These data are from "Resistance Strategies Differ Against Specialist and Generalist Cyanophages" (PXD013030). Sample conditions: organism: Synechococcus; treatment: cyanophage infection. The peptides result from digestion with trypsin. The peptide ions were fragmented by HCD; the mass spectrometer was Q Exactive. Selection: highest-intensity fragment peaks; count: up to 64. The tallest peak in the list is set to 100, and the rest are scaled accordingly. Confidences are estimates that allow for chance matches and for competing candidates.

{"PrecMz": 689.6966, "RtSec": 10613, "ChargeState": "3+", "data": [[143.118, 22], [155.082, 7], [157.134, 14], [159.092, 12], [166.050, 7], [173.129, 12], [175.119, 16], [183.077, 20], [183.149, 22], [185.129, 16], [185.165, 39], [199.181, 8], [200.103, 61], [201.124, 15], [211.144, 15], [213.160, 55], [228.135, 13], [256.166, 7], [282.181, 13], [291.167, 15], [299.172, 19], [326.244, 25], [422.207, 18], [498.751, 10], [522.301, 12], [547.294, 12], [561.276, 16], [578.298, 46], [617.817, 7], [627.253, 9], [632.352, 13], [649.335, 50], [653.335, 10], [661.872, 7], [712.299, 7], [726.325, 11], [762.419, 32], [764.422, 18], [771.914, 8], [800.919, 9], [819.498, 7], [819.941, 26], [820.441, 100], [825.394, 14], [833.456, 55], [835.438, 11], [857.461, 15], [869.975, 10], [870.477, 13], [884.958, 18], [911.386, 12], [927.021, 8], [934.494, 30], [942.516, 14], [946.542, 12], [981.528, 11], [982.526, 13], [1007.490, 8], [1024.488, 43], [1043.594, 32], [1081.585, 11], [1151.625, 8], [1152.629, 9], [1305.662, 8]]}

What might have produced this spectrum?
AQVVTC[Carbamidomethyl]HDLPIALAGVMGSK 99%

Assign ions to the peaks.
  291.167 y3
  422.207 y4
  578.298 y6
  649.335 y7
  762.419 y8
  833.456 y9
  946.542 y10
  1043.594 y11
  522.301 y11^2+
  884.958 y17^2+
  934.494 y18^2+
  200.103 b2
  299.172 b3
  1024.488 b9
  561.276 b10^2+
  617.817 b11^2+
  1305.662 b12
  653.335 b12^2+
  183.077 b2-NH3
  157.134 internal-IA-CO
  173.129 internal-VT-CO
  183.149 internal-LP-CO
  185.129 internal-IA
  201.124 internal-VT
  211.144 internal-LP
  228.135 internal-QV
  256.166 internal-ALA
  282.181 internal-PIA